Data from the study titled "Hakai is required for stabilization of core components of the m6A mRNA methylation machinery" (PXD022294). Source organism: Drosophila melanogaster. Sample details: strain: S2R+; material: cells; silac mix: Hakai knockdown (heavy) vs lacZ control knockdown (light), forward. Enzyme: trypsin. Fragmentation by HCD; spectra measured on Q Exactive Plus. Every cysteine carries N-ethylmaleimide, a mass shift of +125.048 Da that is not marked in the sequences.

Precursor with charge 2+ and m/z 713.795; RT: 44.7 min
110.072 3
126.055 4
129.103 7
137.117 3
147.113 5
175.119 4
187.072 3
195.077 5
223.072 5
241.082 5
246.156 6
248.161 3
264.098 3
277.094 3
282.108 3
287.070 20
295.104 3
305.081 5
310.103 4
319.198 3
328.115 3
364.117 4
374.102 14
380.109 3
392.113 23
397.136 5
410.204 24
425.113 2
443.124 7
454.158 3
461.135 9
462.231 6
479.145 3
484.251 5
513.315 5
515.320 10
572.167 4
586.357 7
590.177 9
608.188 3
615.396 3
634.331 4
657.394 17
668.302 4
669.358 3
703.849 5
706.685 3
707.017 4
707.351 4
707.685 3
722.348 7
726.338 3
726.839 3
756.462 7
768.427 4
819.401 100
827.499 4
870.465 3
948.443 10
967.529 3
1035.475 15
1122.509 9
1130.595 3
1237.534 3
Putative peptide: (+42.01)-M(+15.99)DSSEPPYSEAR
Confidence: good
Lower-ranked matches: none close
Modified residues: acetylation on the N-terminus and oxidation on M1 | Formula: C58H87N15O25S | Calculated mass: 1425.5718 Da | Backbone bonds with an ion: 9 of 11 | Protein match: Elongation factor 1-alpha 1 (eEF1alpha1, P08736) | Residues: 155-166 | Organism: Drosophila melanogaster | Observed mass: 1425.575 Da | Order not fixed by the main ion series: P7-Y8, S9-E10
Annotation: {"175.119": "y1+", "246.156": "y2+", "462.231": "y4+", "722.348": "y6+", "819.401": "y7+", "410.204": "y7++", "948.443": "y8+", "1035.475": "y9+", "1122.509": "y10+", "1237.534": "y11+", "305.081": "b2+", "392.113": "b3+", "479.145": "b4+", "608.188": "b5+", "241.082": "b2-CH4SO+", "287.070": "b2-H2O+", "328.115": "b3-CH4SO+", "374.102": "b3-H2O+", "461.135": "b4-H2O+", "590.177": "b5-H2O+", "364.117": "a3+"}